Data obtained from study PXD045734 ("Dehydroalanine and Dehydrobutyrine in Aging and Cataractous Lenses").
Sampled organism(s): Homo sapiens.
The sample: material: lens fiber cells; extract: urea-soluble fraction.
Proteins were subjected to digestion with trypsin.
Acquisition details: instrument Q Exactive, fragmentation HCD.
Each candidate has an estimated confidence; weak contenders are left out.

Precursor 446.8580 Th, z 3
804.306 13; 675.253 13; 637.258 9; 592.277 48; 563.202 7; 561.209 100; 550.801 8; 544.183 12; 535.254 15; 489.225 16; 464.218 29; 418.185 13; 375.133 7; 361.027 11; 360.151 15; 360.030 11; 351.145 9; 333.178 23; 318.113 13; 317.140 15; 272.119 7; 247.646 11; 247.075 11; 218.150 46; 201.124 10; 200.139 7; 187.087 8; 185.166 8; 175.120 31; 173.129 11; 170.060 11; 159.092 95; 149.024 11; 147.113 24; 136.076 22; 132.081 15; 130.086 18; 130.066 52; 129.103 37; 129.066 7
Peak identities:
129.066  internal GA
129.103  y1-H2O
130.086  y1-NH3
147.113  y1
159.092  imm W
200.139  y2-H2O
201.124  y2-NH3
218.150  y2
247.075  internal MD
317.140  b2
318.113  internal AMD
333.178  y3
375.133  internal GAMD
418.185  a3
464.218  y4
535.254  y5
544.183  b4-NH3
561.209  b4
592.277  y6
804.306  b6
Best candidate: RC[Carbamidomethyl]Q[Deamidated]DWGAMDAK (prob. 95%)
Modified residues: carbamidomethylation on C2 and deamidation on Q3
Elemental formula: C54H83N17O19S2
Cleavages seen: 8 of 10
Organism: Homo sapiens
Measured neutral mass: 1337.552 Da